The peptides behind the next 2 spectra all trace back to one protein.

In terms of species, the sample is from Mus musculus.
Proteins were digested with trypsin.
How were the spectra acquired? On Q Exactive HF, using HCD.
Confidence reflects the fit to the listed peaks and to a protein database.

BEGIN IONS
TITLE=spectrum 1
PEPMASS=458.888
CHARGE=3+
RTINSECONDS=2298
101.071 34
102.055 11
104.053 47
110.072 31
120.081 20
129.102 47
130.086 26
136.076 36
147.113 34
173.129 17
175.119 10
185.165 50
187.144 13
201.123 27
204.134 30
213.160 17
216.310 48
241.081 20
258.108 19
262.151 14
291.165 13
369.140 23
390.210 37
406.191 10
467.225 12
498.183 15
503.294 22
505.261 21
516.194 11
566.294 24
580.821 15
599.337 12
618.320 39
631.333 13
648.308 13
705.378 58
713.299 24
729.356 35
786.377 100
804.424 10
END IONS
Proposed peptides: {"EEQELQDIQSR": "firm, 99%"}
Ion assignments:
* 618.320 = y5
* 390.210 = y3
* 729.356 = y6-NH3
* 101.071 = imm. Q
* 369.140 = b3-H2O
* 503.294 = y4
* 241.081 = b2-H2O
* 498.183 = b4-H2O
* 262.151 = y2
* 102.055 = a1
* 516.194 = b4
* 175.119 = y1

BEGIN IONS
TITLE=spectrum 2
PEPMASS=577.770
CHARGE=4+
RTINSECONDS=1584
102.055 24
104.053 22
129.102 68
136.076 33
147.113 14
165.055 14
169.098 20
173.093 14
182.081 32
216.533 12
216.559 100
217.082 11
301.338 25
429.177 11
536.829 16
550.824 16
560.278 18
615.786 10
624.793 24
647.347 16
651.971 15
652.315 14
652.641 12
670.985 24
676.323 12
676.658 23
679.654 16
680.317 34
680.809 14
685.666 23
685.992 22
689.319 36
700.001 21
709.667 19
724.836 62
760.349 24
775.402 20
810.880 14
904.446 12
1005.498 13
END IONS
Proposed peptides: {"MKPAMETAAEENTEQSQERK": "firm, 99%"}
Ion assignments:
* 129.102 = y1-H2O
* 724.836 = y12++
* 689.319 = y11++
* 680.317 = y11-H2O++
* 760.349 = y13++
* 102.055 = imm. E
* 624.793 = y10++
* 104.053 = imm. M
* 775.402 = y6
* 560.278 = y9++
* 647.347 = y5
* 810.880 = y14++
* 147.113 = y1
* 680.809 = y11-NH3++
* 1005.498 = y8
* 904.446 = y7
* 615.786 = y10-H2O++

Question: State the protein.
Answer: Neuronal membrane glycoprotein M6-b (Gpm6b, P35803).

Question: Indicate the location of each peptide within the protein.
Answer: MKPAMETAAEENTEQSQERK (1-20), EEQELQDIQSR (309-319).

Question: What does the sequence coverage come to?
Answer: Coverage: 31 of 328 residues, 9%.